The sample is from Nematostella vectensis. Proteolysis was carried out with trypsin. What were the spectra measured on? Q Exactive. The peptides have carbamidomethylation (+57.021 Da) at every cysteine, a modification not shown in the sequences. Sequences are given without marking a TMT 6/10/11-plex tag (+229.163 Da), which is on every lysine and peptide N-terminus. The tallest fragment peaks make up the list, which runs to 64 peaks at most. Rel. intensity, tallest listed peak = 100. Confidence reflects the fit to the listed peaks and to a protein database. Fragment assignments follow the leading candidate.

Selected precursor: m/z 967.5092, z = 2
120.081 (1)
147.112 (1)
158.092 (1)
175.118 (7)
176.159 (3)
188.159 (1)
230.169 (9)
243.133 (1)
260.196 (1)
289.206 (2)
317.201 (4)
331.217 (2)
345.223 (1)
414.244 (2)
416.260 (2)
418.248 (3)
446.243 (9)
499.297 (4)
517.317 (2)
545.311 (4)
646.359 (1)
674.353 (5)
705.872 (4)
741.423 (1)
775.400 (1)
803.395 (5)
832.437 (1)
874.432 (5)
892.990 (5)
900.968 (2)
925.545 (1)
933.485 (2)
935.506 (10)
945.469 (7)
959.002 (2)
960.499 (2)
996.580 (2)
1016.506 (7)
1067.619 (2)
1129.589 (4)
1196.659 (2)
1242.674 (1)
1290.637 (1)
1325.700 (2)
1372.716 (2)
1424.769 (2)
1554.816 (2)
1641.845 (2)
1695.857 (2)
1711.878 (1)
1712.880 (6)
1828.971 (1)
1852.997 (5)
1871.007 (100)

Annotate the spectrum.
y1+ +R at 175.118; y3+ +GI at 345.223; y4+ +A at 416.260; b1+ +S at 317.201; b2+ +E at 446.243; b3+ +V at 545.311; b4+ +E at 674.353; b5+ +E at 803.395; b6+ +A at 874.432; b7+ +A at 945.469; b8+ +A at 1016.506; b9+ +L at 1129.589; b10+ +L at 1242.674; y1-NH3+ at 158.092; y5-CH4SO+ at 499.297; y7-CH4SO+ at 741.423; y9-CH4SO+ at 925.545; y10-CH4SO+ at 996.580; y11-CH4SO+ at 1067.619; y12-CH4SO+ at 1196.659; y13-CH4SO+ at 1325.700; y14-CH4SO+ at 1424.769; a1+ at 289.206; a2+ at 418.248; a3+ at 517.317; a4+ at 646.359; a5+ at 775.400; precursor-CH4SO++ at 935.506; intact tag at 230.169

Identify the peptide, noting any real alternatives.
1) SEVEEAAALLEM[Oxidation]AGIR - high, 99%

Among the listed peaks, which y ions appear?
y1, y3 and y4.

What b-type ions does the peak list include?
b1, b2, b3, b4, b5, b6, b7, b8, b9 and b10.

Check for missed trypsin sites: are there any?
The peptide contains none.